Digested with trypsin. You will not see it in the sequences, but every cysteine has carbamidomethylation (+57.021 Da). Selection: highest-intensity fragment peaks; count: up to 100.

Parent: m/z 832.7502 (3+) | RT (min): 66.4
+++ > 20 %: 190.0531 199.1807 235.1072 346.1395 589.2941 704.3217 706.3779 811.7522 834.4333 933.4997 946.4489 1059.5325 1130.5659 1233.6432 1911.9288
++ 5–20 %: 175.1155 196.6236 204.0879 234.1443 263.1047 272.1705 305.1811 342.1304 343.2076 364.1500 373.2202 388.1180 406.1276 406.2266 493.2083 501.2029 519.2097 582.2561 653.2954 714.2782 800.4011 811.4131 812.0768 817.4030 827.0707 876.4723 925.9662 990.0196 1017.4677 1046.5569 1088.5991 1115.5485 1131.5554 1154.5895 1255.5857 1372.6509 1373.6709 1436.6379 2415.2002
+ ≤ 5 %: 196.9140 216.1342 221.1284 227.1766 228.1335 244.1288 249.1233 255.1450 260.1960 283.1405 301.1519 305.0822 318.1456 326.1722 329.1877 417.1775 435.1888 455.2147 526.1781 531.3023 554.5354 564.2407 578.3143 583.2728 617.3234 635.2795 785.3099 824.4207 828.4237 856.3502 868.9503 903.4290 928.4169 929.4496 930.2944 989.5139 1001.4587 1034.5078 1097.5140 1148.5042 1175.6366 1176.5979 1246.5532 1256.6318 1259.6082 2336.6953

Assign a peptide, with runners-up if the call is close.
(ac)-M(ox)DTIKNAANFVGDKVQGATATASK
Estimated confidence: almost certain
Could also be: none close

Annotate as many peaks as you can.
190.0531 → b1
216.1342 → y2-H2O
234.1443 → y2
244.1288 → internal-ATA
301.1519 → internal-GDK
305.0822 → b2
305.1811 → y3
342.1304 → b3-CH4SO
388.1180 → b3-H2O
406.1276 → b3
406.2266 → y4
455.2147 → b4-CH4SO
501.2029 → b4-H2O
519.2097 → b4
531.3023 → y11 2+
578.3143 → y6
617.3234 → y13 2+
706.3779 → y8
811.4131 → prec-CH4SO 3+
817.4030 → y9-NH3
824.4207 → y17-NH3 2+
827.0707 → prec-NH3 3+
834.4333 → y9
903.4290 → b8
933.4997 → y10
989.5139 → y20 2+
1017.4677 → b9
1233.6432 → y13
1256.6318 → b12-CH4SO

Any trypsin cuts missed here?
Missed sites: 2, after K5 and K14.

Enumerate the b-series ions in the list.
b1, b2, b3, b4, b8 and b9.